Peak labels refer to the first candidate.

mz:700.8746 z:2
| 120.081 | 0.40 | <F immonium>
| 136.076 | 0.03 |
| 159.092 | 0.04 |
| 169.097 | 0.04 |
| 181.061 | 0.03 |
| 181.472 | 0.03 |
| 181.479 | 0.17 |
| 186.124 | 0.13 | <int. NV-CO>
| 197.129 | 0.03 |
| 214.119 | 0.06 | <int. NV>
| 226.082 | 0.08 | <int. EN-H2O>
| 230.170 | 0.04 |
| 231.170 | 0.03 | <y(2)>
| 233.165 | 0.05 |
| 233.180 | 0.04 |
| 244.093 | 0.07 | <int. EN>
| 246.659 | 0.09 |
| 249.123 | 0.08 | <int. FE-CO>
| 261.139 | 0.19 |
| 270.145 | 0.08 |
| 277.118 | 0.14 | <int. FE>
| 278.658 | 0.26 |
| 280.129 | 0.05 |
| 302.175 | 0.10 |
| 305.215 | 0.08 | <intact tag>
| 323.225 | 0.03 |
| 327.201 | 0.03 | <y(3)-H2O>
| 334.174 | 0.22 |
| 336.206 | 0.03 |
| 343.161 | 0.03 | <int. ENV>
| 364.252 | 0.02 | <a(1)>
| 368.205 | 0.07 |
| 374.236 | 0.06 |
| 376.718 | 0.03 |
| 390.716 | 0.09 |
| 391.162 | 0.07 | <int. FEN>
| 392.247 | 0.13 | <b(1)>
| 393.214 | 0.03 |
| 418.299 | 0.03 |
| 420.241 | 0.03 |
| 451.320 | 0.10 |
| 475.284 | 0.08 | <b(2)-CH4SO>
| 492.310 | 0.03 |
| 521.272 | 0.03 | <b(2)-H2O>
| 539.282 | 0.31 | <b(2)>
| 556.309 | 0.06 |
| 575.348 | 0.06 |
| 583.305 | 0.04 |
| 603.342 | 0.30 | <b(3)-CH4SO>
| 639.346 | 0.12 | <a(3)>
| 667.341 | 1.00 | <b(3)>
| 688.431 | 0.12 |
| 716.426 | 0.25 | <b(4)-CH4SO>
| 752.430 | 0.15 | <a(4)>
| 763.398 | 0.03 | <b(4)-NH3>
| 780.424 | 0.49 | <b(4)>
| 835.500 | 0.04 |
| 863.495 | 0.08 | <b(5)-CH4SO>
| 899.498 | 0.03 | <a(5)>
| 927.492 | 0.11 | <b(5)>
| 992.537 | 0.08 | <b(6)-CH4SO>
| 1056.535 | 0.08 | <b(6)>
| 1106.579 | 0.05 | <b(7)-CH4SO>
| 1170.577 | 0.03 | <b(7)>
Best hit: [+304.2071]-SM[+15.9949]QLFENVI, 0.99
Formula: C56[13C]7H102N12[15N]2O19S
Error: +0.3 ppm
Backbone bonds with an ion: 7 of 8
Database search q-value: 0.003
Residues the ladder does not order: V8-I9

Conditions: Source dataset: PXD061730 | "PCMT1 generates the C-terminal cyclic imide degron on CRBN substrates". Organisms in this study: Homo sapiens and Mus musculus. Proteins were subjected to digestion with trypsin. The measurements used Orbitrap Eclipse as the mass spectrometer and HCD for fragmentation.